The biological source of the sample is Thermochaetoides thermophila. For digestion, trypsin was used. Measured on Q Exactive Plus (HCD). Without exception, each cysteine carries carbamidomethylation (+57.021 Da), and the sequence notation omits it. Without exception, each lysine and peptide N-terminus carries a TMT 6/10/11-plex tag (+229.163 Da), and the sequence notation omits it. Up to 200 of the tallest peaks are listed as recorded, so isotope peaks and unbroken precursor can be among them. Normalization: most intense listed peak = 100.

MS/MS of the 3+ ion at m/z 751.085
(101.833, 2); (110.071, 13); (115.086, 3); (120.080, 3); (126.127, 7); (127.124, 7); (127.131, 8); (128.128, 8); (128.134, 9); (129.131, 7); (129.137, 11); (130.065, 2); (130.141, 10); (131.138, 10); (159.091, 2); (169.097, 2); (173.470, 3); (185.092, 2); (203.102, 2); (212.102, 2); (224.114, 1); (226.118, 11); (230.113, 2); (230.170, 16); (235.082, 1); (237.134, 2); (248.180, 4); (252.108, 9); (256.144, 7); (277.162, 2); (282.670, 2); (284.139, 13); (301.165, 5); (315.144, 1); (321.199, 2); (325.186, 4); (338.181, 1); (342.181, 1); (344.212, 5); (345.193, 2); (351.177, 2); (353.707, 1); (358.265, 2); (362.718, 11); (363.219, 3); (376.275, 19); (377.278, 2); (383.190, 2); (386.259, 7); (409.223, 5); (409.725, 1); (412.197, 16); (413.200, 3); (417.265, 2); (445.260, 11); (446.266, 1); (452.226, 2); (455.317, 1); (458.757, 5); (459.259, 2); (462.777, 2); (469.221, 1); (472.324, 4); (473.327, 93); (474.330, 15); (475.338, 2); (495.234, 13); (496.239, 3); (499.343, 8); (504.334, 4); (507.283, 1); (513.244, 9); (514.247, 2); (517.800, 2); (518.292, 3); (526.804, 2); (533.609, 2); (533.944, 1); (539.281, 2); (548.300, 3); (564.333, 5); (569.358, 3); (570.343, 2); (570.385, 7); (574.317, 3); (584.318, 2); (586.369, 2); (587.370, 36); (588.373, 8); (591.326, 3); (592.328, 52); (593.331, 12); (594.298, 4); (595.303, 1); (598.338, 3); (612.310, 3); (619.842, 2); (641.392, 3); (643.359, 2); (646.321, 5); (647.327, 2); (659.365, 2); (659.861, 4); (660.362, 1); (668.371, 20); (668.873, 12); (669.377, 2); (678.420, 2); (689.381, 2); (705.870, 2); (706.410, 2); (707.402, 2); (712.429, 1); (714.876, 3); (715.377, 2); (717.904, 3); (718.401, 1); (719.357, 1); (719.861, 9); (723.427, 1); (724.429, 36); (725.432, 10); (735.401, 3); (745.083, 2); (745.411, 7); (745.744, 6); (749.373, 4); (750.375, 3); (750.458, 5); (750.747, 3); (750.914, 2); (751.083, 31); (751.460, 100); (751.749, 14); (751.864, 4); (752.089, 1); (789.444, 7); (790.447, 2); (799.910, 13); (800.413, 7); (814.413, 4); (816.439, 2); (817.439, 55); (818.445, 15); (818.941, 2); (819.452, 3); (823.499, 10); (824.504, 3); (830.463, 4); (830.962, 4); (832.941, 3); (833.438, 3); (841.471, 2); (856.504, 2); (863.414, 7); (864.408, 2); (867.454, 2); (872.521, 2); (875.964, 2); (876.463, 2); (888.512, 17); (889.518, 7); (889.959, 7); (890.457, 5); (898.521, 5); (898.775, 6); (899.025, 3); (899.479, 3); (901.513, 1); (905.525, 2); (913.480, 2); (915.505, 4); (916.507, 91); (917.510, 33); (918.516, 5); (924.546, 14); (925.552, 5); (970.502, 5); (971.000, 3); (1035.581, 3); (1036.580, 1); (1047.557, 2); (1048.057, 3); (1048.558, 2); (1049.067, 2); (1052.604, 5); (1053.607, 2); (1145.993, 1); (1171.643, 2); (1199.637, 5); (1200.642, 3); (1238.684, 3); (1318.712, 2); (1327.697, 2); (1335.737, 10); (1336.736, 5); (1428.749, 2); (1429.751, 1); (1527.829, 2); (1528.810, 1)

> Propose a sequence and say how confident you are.
NTFPQVPWQTVHNPK [99%]

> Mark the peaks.
110.071 = imm H | 120.080 = imm F | 126.127 = reporter ion | 127.124 = reporter ion | 127.131 = reporter ion | 128.128 = reporter ion | 128.134 = reporter ion | 129.131 = reporter ion | 129.137 = reporter ion | 130.141 = reporter ion | 131.138 = reporter ion | 159.091 = imm W | 212.102 = internal NP | 224.114 = internal HN-CO | 226.118 = internal PQ | 230.113 = internal QT | 230.170 = tag ion | 237.134 = internal VH | 252.108 = internal HN | 256.144 = internal PW-CO | 284.139 = internal PW | 315.144 = internal WQ | 325.186 = internal PQV | 338.181 = internal TVH | 344.212 = b1 | 351.177 = internal VHN | 358.265 = y1-H2O | 362.718 = y4++ | 363.219 = y4++ isotope | 376.275 = y1 | 377.278 = y1 isotope | 412.197 = internal PWQ | 413.200 = internal PWQ isotope | 417.265 = a2 | 445.260 = b2 | 446.266 = b2 isotope | 452.226 = internal TVHN | 455.317 = y2-H2O | 462.777 = y6++ | 473.327 = y2 | 474.330 = y2 isotope | 475.338 = y2 2nd isotope | 513.244 = internal PWQT | 514.247 = internal PWQT isotope | 517.800 = y7-H2O++ | 518.292 = y7-NH3++ | 526.804 = y7++ | 564.333 = a3 | 569.358 = y3-H2O | 570.343 = y3-NH3 | 574.317 = b3-H2O | 587.370 = y3 | 588.373 = y3 isotope | 592.328 = b3 | 593.331 = b3 isotope | 612.310 = internal PWQTV | 619.842 = y8++ | 659.365 = y9-H2O++ | 659.861 = y9-NH3++ | 660.362 = y9-NH3++ isotope | 668.371 = y9++ | 668.873 = y9++ isotope | 669.377 = y9++ 2nd isotope | 689.381 = b4 | 707.402 = y4-NH3 | 717.904 = y10++ | 718.401 = y10++ isotope | 724.429 = y4 | 725.432 = y4 isotope | 745.083 = parent-H2O+++ | 745.411 = parent-NH3+++ | 745.744 = parent-NH3+++ isotope | 749.373 = internal PWQTVH | 750.375 = internal PWQTVH isotope | 751.083 = parent+++ | 789.444 = a5 | 790.447 = a5 isotope | 817.439 = b5 | 818.445 = b5 isotope | 819.452 = b5 2nd isotope | 823.499 = y5 | 824.504 = y5 isotope | 830.463 = y12++ | 830.962 = y12++ isotope | 832.941 = b12++ | 833.438 = b12++ isotope | 888.512 = a6 | 889.518 = a6 isotope | 889.959 = b13++ | 890.457 = b13++ isotope | 899.479 = b6-NH3 | 916.507 = b6 | 917.510 = b6 isotope | 918.516 = b6 2nd isotope | 924.546 = y6 | 925.552 = y6 isotope | 1035.581 = y7-NH3 | 1036.580 = y7-NH3 isotope | 1052.604 = y7 | 1053.607 = y7 isotope | 1171.643 = a8 | 1199.637 = b8 | 1200.642 = b8 isotope | 1238.684 = y8 | 1318.712 = y9-NH3 | 1327.697 = b9 | 1335.737 = y9 | 1336.736 = y9 isotope | 1428.749 = b10 | 1429.751 = b10 isotope

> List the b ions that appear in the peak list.
b1, b2, b3, b4, b5, b6, b8, b9, b10, b12 and b13.

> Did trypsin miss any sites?
No, none.

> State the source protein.
Delta(24(24(1)))-sterol reductase (CTHT_0066940, G0SGN2, Chaetomium thermophilum), residues 460 to 474.

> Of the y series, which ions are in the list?
y1, y2, y3, y4, y5, y6, y7, y8, y9, y10 and y12.